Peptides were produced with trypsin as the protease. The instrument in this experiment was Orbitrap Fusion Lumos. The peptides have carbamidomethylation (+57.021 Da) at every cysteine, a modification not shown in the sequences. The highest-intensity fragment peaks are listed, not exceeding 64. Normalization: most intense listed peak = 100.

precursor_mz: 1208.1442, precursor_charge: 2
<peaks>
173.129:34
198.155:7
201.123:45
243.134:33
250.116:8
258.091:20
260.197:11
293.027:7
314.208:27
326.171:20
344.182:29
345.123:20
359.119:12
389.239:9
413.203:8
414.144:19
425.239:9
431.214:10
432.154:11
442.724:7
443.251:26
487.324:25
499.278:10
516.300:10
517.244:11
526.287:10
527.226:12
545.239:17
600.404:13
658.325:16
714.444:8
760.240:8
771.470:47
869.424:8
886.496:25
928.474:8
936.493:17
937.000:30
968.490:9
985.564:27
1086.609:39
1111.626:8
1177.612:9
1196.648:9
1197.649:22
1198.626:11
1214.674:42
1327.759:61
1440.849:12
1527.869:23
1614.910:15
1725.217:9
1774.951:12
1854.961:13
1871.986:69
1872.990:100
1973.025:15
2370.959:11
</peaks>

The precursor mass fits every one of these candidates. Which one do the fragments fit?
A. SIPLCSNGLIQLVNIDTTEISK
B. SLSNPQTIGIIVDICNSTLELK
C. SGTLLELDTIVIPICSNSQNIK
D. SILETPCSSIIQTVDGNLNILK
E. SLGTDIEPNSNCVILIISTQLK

Best fit: D

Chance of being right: 99%
Marked peaks: y17 isotope 1872.990, y17 1871.986, y12 1327.759, y7 771.470, b2 201.123, y11 1214.674, y10 1086.609, a2 173.129, internal-LE 243.134, y17^2 isotope 937.000, internal-LET 344.182, y9 985.564, b3 314.208, b4 443.251, y8 886.496, y4 487.324, y14 1527.869, y11-NH3 1197.649, internal-PC 258.091, internal-LET-H2O 326.171, internal-PCS 345.123, internal-PCSSI 545.239, y17^2 936.493, internal-PCSSII 658.325, y18 1973.025, y15 1614.910, y5 600.404, y17-NH3 1854.961, y16 1774.951, y13 1440.849, internal-PCSS 432.154, y2 260.197, b5-H2O 526.287, b4-H2O 425.239, y11-H2O 1196.648, y6 714.444